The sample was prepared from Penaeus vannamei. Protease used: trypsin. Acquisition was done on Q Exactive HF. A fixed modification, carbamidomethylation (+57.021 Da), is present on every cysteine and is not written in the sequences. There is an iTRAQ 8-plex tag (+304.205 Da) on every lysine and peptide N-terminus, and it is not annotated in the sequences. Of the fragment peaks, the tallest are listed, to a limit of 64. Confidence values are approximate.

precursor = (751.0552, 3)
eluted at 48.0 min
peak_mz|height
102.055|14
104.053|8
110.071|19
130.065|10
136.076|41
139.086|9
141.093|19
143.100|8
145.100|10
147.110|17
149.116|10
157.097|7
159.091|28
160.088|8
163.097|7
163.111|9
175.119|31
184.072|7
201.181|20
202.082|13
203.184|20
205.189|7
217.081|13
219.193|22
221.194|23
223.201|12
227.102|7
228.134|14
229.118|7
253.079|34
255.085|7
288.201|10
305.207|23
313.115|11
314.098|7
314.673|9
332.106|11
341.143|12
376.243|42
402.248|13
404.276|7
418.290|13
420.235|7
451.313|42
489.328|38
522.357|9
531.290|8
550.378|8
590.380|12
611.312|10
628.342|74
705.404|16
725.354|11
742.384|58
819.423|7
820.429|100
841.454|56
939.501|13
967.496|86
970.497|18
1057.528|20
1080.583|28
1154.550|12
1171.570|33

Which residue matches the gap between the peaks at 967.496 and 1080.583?
Between the peaks lies a gap of 113.087, matching leucine or isoleucine (L/I), for which the residue mass is 113.084.

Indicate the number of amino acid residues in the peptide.
Residues: 17.

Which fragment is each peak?
102.06 [Imm-E] | 175.12 [y1] | 184.07 [internal NS-H2O] | 202.08 [internal NS] | 217.08 [internal TD] | 227.10 [internal PE] | 228.13 [internal IN] | 229.12 [internal EV] | 288.20 [y2] | 314.10 [internal TDD-H2O] | 314.67 [y5^2] | 332.11 [internal TDD] | 341.14 [internal NPE] | 376.24 [b1] | 402.25 [y3] | 489.33 [b2] | 531.29 [y4] | 590.38 [b3] | 611.31 [y5-NH3] | 628.34 [y5] | 705.40 [b4] | 725.35 [y6-NH3] | 742.38 [y6] | 820.43 [b5] | 841.45 [y7] | 967.50 [b6] | 970.50 [y8] | 1057.53 [y9] | 1080.58 [b7] | 1154.55 [y10-NH3] | 1171.57 [y10]

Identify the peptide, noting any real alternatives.
1. AITDDFINSEVNPENIR, 0.99

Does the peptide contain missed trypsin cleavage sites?
None.

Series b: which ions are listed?
b1, b2, b3, b4, b5, b6 and b7.

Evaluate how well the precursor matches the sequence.
The error is +0.1 ppm, given a calculated m/z of 751.0551.